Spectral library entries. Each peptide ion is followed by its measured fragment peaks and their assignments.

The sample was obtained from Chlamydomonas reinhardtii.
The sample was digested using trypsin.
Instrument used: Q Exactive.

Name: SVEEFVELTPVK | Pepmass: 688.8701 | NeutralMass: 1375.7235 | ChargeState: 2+
Peak m/z|abundance|label
284.1220|18|
309.0910|18|
343.2340|29|y3
397.1520|16|
411.2610|14|LTPV internal
419.1820|14|
428.2490|14|
438.2280|14|
444.1580|18|
444.2850|70|y4
445.1970|27|b4
487.2280|28|
506.2290|14|
544.7880|17|
549.3370|12|
572.3010|16|
574.2770|19|
592.2620|32|b5
651.3420|17|
668.3970|30|y6-H2O
671.3690|18|
673.3230|13|b6-H2O
677.2580|32|
679.8610|15|precursor-H2O^2+
680.3740|12|
686.4060|100|y6
691.3380|37|b6
770.3720|17|
785.4680|56|y7
786.4940|46|
816.3780|14|
914.5280|13|y8-H2O
932.5430|76|y8
1017.4880|20|
1044.5770|31|y9-NH3
1061.5830|16|y9
1062.6090|15|
1063.5870|12|
1172.6281|18|y10-H2O
1190.6150|63|y10
Certainty: 99%

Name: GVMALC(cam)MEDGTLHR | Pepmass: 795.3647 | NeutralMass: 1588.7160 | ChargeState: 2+
Peak m/z|abundance|label
249.1660|11|
332.1930|19|
341.2210|18|
357.2050|16|
359.1800|56|b4
415.2500|11|
421.1240|19|C(cam)ME internal
427.2410|12|
476.2030|12|MALC(cam) internal
512.1430|16|
537.2800|12|
537.7580|27|
552.2560|11|
559.7410|17|y9^2+
578.2750|12|
583.3380|62|y5
586.8260|16|
595.3470|11|
651.8020|21|y11^2+
678.0770|14|
680.3420|10|y6-H2O
694.3660|12|
694.3910|16|
698.3580|51|y6
717.3260|12|y12^2+
717.7980|17|
717.8340|25|
722.2960|11|
773.4070|13|
786.8580|10|precursor-NH3^2+
809.3910|8|y7-H2O
827.4030|52|y7
846.4230|9|
943.4390|11|
958.4400|60|y8
1118.4709|79|y9
1121.4709|12|
1190.5410|8|
1434.6030|9|
1588.7271|100|
Certainty: 99%

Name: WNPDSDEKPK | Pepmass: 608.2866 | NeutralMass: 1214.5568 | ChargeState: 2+
Peak m/z|abundance|label
215.1030|3|
245.1680|2|
282.1150|2|
284.1120|9|
301.1320|19|b2
372.2570|11|y3
414.1670|2|
415.1480|4|PDSD internal
454.2520|2|
456.2190|3|
462.2230|3|
496.1880|3|b4-NH3
501.3060|7|y4
501.7420|3|
506.7320|3|y9-NH3^2+
508.1610|2|
515.2590|4|
534.2410|2|
556.2680|3|
577.2650|3|
585.7700|4|
591.7580|2|
599.3240|3|
599.7710|8|precursor-NH3^2+
600.2710|20|
600.3070|3|
616.3240|4|y5
630.2600|2|
672.2820|9|PDSDEK internal
703.3640|6|y6
741.3610|6|
780.1350|2|
812.4040|5|
818.3850|8|y7
915.4100|5|
915.4390|100|y8
916.3900|2|
941.4480|7|
956.3820|2|
1040.4590|4|
Certainty: 99%